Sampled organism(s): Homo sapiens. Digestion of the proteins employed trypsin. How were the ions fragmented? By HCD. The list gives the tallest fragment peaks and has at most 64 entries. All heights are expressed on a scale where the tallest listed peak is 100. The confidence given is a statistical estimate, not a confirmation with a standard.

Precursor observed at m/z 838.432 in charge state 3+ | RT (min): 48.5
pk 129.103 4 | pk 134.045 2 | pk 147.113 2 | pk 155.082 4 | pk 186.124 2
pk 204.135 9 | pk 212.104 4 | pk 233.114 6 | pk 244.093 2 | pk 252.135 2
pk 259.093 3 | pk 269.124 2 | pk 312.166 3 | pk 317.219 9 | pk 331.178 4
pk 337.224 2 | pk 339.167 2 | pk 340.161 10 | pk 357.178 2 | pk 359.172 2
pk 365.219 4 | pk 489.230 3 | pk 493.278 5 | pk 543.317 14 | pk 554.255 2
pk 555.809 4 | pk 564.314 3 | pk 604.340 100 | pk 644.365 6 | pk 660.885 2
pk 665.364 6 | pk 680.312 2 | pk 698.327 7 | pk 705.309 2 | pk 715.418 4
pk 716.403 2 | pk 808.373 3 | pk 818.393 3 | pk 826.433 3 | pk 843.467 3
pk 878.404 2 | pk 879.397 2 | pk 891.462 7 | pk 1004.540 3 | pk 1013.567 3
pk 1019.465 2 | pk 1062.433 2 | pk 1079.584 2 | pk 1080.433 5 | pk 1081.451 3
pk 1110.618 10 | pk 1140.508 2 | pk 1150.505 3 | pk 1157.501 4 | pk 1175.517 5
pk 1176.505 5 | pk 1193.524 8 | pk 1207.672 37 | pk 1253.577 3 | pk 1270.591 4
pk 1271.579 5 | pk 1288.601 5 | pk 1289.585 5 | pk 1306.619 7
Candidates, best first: {"SSSLNSTDSGSGLLPPGLQATPELGK": 0.90}
Modified residues: none
Monoisotopic mass: 2512.2657 Da
Marked peaks: 147.113 = y1, 204.135 = y2, 317.219 = y3, 543.317 = y5, 644.365 = y6, 843.467 = y8, 1013.567 = y10, 1110.618 = y11, 555.809 = y11++, 1207.672 = y12, 604.340 = y12++, 660.885 = y13++, 489.230 = b5, 1080.433 = b12, 1193.524 = b13, 1306.619 = b14, 129.103 = y1-H2O, 186.124 = y2-H2O, 826.433 = y8-NH3, 244.093 = b3-H2O, 357.178 = b4-H2O, 1062.433 = b12-H2O, 1175.517 = b13-H2O, 1176.505 = b13-NH3, 1288.601 = b14-H2O, 1289.585 = b14-NH3, 155.082 = int PG, 252.135 = int PPG, 365.219 = int LPPG, 493.278 = int PPGLQ, 564.314 = int PPGLQA